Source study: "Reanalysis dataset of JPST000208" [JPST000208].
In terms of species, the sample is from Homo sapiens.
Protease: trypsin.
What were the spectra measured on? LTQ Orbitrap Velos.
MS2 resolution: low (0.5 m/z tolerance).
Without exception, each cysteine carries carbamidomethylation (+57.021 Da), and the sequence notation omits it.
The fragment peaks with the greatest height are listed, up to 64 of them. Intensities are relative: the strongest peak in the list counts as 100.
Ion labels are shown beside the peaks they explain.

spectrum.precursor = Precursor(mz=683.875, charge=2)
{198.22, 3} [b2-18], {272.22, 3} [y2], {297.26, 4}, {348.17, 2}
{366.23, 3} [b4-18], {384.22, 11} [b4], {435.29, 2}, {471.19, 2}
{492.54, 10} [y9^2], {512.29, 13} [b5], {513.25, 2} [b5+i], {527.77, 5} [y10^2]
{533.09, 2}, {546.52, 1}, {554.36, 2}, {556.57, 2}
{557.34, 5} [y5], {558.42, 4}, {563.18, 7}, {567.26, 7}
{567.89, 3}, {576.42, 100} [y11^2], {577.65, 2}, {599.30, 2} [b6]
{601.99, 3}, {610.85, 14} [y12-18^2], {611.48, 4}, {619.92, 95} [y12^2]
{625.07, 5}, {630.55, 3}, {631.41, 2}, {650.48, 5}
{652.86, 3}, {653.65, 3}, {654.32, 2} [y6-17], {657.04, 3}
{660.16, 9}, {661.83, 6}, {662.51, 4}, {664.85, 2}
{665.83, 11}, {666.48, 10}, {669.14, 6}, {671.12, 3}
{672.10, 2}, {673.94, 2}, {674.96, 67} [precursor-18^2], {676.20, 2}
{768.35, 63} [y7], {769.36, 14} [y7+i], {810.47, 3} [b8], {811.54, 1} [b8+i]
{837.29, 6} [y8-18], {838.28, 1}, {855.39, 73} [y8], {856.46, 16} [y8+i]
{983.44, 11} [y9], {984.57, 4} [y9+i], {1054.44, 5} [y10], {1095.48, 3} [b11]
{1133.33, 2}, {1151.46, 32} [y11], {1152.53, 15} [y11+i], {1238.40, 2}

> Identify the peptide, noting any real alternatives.
  KSPAKSPNPSTPR 90%

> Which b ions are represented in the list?
b4, b5, b6, b8 and b11.

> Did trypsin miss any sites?
2, on the C-terminal side of K1 and K5.

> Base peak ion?
At m/z 576.42 the ion is y11^2, which denotes the last 11 residues (PAKSPNPSTPR), charge 2+.

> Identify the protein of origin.
Ribosomal L1 domain-containing protein 1 (RSL1D1, O76021), residues 391 to 403.